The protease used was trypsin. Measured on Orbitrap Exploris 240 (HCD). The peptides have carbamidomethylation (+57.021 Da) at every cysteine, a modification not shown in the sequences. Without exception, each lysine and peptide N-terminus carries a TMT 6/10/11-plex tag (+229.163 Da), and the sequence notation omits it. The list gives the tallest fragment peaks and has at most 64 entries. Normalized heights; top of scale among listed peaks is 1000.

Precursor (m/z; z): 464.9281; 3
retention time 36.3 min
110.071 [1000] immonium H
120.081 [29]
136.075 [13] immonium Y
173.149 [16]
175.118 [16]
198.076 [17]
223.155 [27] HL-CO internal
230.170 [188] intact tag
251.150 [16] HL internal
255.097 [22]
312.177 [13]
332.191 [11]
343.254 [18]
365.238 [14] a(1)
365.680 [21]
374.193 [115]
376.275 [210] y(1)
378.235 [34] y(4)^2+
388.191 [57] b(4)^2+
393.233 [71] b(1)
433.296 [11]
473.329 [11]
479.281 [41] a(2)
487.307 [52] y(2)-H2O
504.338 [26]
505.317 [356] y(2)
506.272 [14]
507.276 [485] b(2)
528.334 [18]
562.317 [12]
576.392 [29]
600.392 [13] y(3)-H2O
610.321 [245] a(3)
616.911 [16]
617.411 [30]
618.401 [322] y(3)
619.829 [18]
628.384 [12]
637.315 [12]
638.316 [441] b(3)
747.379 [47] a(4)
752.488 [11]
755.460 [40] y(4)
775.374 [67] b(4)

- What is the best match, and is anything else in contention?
  YNMHLEK
Confidence: 0.99

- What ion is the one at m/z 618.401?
  The peak at m/z 618.401 is y(3): the last 3 residues (LEK), charge 1+.

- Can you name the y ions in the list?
  y1, y2, y3 and y4.

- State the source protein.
  Murinoglobulin-1 (Mug1, P28665), residues 1332 to 1338 (shared; other genes: 1).

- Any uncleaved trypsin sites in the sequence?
  There are none.